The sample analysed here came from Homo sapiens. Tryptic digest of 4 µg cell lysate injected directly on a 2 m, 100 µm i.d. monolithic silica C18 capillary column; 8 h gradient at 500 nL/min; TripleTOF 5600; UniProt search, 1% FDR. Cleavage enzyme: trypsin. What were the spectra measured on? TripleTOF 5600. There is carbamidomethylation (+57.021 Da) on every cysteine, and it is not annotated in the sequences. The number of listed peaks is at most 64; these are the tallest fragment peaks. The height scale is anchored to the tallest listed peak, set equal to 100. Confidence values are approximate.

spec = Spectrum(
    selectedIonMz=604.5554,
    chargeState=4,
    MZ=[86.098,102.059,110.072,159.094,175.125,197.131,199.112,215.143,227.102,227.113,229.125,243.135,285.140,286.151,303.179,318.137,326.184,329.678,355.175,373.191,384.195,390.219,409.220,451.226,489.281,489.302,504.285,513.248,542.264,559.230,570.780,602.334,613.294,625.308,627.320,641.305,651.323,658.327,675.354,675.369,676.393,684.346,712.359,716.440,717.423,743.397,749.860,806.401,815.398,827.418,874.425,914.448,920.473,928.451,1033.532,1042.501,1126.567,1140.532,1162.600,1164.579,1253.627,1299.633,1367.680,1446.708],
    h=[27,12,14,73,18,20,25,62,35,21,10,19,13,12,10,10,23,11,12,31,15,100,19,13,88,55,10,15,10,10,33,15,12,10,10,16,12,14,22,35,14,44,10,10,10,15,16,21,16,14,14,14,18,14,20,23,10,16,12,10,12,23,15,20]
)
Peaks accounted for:
  303.179 y2 +QR
  390.219 y3 +S
  489.281 y4 +V
  675.354 y5 +W
  806.401 y6 +M
  1033.532 y8 +IN
  1299.633 y10 +HE
  1446.708 y11 +F
  243.135 b2 +EL
  1253.627 b11
  627.320 b11++
  286.151 y2-NH3
  373.191 y3-NH3
  658.327 y5-NH3
  641.305 y10-H2O++
  451.226 b4-H2O
  215.143 a2
  513.248 VFHE internal
  86.098 immonium L/I
  110.072 immonium H
  159.094 immonium W
Suggested sequence: ELPEVTNSVFHEINMWVSQR, 90%
Modifications: none
Intensity explained: 46%
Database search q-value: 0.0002
Organism: Homo sapiens
Neutral mass: 2414.192 Da